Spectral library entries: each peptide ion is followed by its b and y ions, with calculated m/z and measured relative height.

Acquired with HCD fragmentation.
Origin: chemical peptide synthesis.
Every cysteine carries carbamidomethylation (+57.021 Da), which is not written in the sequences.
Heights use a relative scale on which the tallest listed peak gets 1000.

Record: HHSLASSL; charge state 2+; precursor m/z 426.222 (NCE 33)
-----
[110.07, 1000] <imm. H>
[275.13, 440] <b2>
[132.10, 380] <y1>
[219.13, 300] <y2>
[546.28, 200] <b5>
[475.24, 160] <b4>
[362.16, 140] <b3>
[238.12, 70] <b4²⁺>
[273.64, 70] <b5²⁺>
[633.31, 70] <b6>
[720.34, 40] <b7>
[317.16, 30] <b6²⁺>
[306.17, 20] <y3>
-----

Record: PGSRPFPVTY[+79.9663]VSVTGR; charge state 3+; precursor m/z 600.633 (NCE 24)
-----
[519.29, 1000] <y5>
[591.77, 980] <b10²⁺>
[481.72, 850] <y8²⁺>
[419.73, 700] <b8²⁺>
[962.43, 570] <y8>
[838.46, 540] <b8>
[370.20, 520] <b7²⁺>
[642.34, 440] <b6>
[618.36, 430] <y6>
[470.26, 420] <b9²⁺>
[579.78, 420] <y10²⁺>
[641.30, 380] <b11²⁺>
[861.39, 350] <y7>
[851.92, 310] <y15²⁺>
[432.26, 300] <y4>
[333.19, 290] <y3>
[684.82, 160] <b12²⁺>
[321.67, 150] <b6²⁺>
[784.88, 110] <b14²⁺>
[398.21, 90] <b4>
[823.41, 90] <y14²⁺>
[232.14, 80] <y2>
[1182.53, 80] <b10>
[939.50, 70] <b9>
[1061.50, 70] <y9>
[701.84, 60] <y12²⁺>
[309.68, 50] <y6²⁺>
[155.08, 30] <b2>
[175.12, 30] <y1>
[1158.56, 30] <y10>
[431.20, 10] <y7²⁺>
[495.27, 10] <b5>
-----

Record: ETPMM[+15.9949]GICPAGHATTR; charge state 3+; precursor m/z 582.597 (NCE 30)
-----
[810.42, 1000] <y8>
[485.73, 611] <y9²⁺>
[570.78, 472] <y11²⁺>
[405.71, 389] <y8²⁺>
[642.33, 389] <y6>
[758.35, 305] <y14²⁺>
[970.45, 305] <y9>
[709.82, 278] <y13²⁺>
[448.25, 250] <y4>
[293.16, 167] <y5²⁺>
[585.31, 167] <y5>
[713.37, 139] <y7>
[321.67, 111] <y6²⁺>
[231.10, 83] <b2>
[377.21, 83] <y3>
[1140.56, 83] <y11>
[175.12, 56] <y1>
[542.27, 56] <y10²⁺>
[644.30, 56] <y12²⁺>
-----

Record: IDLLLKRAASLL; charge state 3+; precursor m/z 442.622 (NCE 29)
-----
[132.10, 1000] <y1>
[606.89, 940] <y11²⁺>
[229.12, 440] <b2>
[541.34, 300] <b10²⁺>
[342.20, 290] <b3>
[597.88, 270] <b11²⁺>
[549.37, 210] <y10²⁺>
[492.83, 100] <y9²⁺>
[455.29, 90] <b4>
[245.19, 80] <y2>
[758.49, 80] <y7>
[1081.67, 80] <b10>
[436.29, 70] <y8²⁺>
[871.57, 70] <y8>
-----

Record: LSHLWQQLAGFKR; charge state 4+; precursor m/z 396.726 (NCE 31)
-----
[578.34, 1000] <y5>
[507.30, 860] <y4>
[338.18, 590] <b3>
[289.67, 300] <y5²⁺>
[175.12, 280] <y1>
[691.42, 250] <y6>
[254.16, 160] <y4²⁺>
[346.22, 140] <y6²⁺>
[451.27, 130] <b4>
[303.21, 120] <y2>
[450.28, 110] <y3>
[319.18, 70] <b5²⁺>
[490.94, 70] <y12³⁺>
[819.48, 70] <y7>
[383.21, 60] <b6²⁺>
[225.64, 50] <y3²⁺>
[623.86, 50] <y10²⁺>
[637.35, 50] <b5>
[765.40, 40] <b6>
[410.25, 30] <y7²⁺>
[461.93, 30] <y11³⁺>
[474.27, 30] <y8²⁺>
[567.31, 30] <y9²⁺>
[201.12, 20] <b2>
[447.24, 20] <b7²⁺>
[893.46, 20] <b7>
[947.54, 20] <y8>
-----

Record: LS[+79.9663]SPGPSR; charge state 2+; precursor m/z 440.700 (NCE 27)
-----
[513.28, 1000] <y5>
[257.14, 720] <y5²⁺>
[600.31, 370] <y6>
[416.23, 180] <y4>
[281.09, 130] <b2>
[767.31, 130] <y7>
[359.20, 120] <y3>
[175.12, 110] <y1>
[300.66, 70] <y6²⁺>
-----

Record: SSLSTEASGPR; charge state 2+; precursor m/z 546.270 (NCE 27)
-----
[804.38, 1000] <y8>
[717.35, 480] <y7>
[616.30, 300] <y6>
[487.26, 270] <y5>
[917.47, 190] <y9>
[175.07, 160] <b2>
[416.23, 160] <y4>
[329.19, 120] <y3>
[459.24, 100] <y9²⁺>
[288.16, 90] <b3>
[375.19, 80] <b4>
[272.17, 30] <y2>
[359.18, 30] <y7²⁺>
[402.70, 20] <y8²⁺>
[502.75, 10] <y10²⁺>
-----

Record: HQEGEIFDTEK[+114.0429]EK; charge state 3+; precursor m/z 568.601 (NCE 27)
-----
[694.32, 1000] <b6>
[581.23, 790] <b5>
[863.41, 660] <y6>
[748.38, 400] <y5>
[1010.48, 340] <y7>
[647.34, 220] <y4>
[518.29, 190] <y3>
[505.74, 140] <y7²⁺>
[956.41, 130] <b8>
[841.38, 110] <b7>
[276.16, 90] <y2>
[266.12, 70] <b2>
[374.70, 50] <y5²⁺>
[562.29, 50] <y8²⁺>
[147.11, 40] <y1>
[395.17, 40] <b3>
[432.21, 40] <y6²⁺>
[452.19, 40] <b4>
[291.12, 30] <b5²⁺>
[421.20, 30] <b7²⁺>
[347.66, 20] <b6²⁺>
[529.23, 20] <b9²⁺>
-----

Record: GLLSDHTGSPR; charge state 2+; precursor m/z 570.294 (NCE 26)
-----
[485.24, 1000] <y9²⁺>
[856.39, 630] <y8>
[428.70, 520] <y8²⁺>
[654.33, 300] <y6>
[517.27, 270] <y5>
[769.36, 250] <y7>
[416.23, 240] <y4>
[171.11, 200] <b2>
[969.47, 200] <y9>
[284.20, 180] <b3>
[327.67, 160] <y6²⁺>
[623.31, 120] <b6>
[724.36, 120] <b7>
[272.17, 90] <y2>
[541.78, 90] <y10²⁺>
[371.23, 70] <b4>
[868.42, 70] <b9>
[359.20, 60] <y3>
[385.18, 60] <y7²⁺>
[486.26, 40] <b5>
[175.12, 30] <y1>
[781.38, 30] <b8>
-----